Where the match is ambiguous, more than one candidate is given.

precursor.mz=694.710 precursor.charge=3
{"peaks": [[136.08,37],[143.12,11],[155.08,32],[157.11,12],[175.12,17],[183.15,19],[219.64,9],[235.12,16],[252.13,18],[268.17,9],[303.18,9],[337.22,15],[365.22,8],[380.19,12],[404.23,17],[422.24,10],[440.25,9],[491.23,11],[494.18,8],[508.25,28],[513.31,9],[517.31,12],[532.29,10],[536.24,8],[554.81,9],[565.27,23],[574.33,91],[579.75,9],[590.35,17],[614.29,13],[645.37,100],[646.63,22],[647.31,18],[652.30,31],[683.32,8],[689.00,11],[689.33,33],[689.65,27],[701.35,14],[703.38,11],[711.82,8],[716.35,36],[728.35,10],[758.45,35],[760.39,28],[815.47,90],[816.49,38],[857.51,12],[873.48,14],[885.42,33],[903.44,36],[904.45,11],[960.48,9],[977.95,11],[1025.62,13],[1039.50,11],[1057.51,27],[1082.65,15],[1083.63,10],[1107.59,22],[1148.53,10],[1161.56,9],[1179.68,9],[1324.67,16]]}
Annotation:
  175.12 y1
  303.18 y3
  404.23 y4
  517.31 y5
  574.33 y6
  645.37 y7
  758.45 y8
  815.47 y9
  1025.62 y11
  513.31 y11 2+
  1082.65 y12
  1179.68 y13
  590.35 y13 2+
  155.08 b2
  252.13 b3
  380.19 b5
  508.25 b6
  565.27 b7
  903.44 b11
  1057.51 b13
  1324.67 b16
  157.11 y1-H2O
  491.23 b6-NH3
  885.42 b11-H2O
  1039.50 b13-H2O
  268.17 GPL internal
  365.22 PGPL internal
  422.24 PGPLG internal
Hits:
1. GPPGAQGPPGSPGPLGIAGLTGAR [0.99]
Modifications: none
Elemental formula: C91H148N28O28
Calculated monoisotopic mass: 2081.1018 Da
Bonds covered: 16 of 23
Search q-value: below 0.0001
Protein: Collagen alpha-1(III) chain (Col3a1, P08121)
Protein positions: 932-955
Neutral mass: 2081.108 Da
Residues whose order the peaks leave open: G1-P2, G4-A5, P8-S11, P14-L15, G22-A23

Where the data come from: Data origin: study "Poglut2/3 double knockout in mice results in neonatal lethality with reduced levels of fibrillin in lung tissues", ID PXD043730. Organism: Mus musculus. Protease for the digest: trypsin. Setup: Q Exactive, HCD.